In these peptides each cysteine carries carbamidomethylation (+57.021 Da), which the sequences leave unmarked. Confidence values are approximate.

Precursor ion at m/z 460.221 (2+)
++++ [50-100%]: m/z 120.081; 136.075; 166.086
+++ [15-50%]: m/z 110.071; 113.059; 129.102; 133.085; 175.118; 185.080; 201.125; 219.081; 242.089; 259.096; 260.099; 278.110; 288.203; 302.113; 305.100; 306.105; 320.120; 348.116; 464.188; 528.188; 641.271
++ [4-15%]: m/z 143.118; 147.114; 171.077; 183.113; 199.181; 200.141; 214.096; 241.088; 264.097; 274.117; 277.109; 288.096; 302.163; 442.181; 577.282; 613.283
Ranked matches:
  M[Oxidation]NEHLLF: fairly confident
Modified residues: oxidation on M1
Calculated mass: 918.4269 Da
Backbone bonds with an ion: 3 of 6
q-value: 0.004
Species: Homo sapiens
Cleavage: one end was not made by the enzyme
Stretches of unproven order: M1-H4
Fragment assignments: 120.081: imm F, 166.086: y1, 528.188: b4, 641.271: b5, 110.071: imm H, 464.188: b4-CH4SO

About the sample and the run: Source organism: Homo sapiens. Experimental condition: material: laser-microdissected kidney biopsy tissue (FFPE); clinical group: idiopathic nephrotic syndrome. The protease here was trypsin. Peptides were fragmented with HCD and the spectra were recorded on Orbitrap Exploris 480.